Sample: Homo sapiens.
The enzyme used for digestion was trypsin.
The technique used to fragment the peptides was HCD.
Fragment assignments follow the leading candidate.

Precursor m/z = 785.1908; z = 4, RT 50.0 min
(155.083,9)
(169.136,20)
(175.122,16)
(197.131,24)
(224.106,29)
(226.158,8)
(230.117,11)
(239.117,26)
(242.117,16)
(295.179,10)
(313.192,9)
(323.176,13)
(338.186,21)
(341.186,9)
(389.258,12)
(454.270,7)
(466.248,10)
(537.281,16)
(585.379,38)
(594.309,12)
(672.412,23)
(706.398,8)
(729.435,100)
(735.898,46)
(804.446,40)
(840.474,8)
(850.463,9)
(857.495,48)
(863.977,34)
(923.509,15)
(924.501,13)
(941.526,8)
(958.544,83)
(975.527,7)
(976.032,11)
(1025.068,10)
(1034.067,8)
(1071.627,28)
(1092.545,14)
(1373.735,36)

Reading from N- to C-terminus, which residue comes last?
Residue: arginine (R).

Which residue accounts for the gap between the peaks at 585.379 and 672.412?
The gap comes to 87.033. The residue that fits is serine (S), residue mass 87.032.

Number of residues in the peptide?
Its length is 30 residues.

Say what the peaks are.
175.122 is y1 +R | 389.258 is y3 +TL | 585.379 is y5 +PV | 672.412 is y6 +S | 729.435 is y7 +G | 857.495 is y8 +Q | 958.544 is y9 +T | 1071.627 is y10 +I | 239.117 is b2 +TH | 338.186 is b3 +V | 466.248 is b4 +Q | 537.281 is b5 +A | 594.309 is b6 +G | 804.446 is b8 +PL | 863.977 is b16++ | 1034.067 is b20++ | 840.474 is y8-NH3 | 975.527 is b19-H2O++ | 1025.068 is b20-H2O++ | 155.083 is GP internal | 169.136 is PV-CO internal | 197.131 is PV internal | 224.106 is PGS-H2O internal | 226.158 is PK internal | 230.117 is TQ internal | 242.117 is PGS internal | 341.186 is PGSV internal | 454.270 is PGSVI internal | 976.032 is b19-H2O++ isotope

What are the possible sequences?
1. THVQAGPLPKPTLWAEPGSVITQGSPVTLR [high, 99%]

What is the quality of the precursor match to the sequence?
From the calculated m/z, 785.1831, an error of +9.8 ppm follows.

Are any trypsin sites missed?
None present.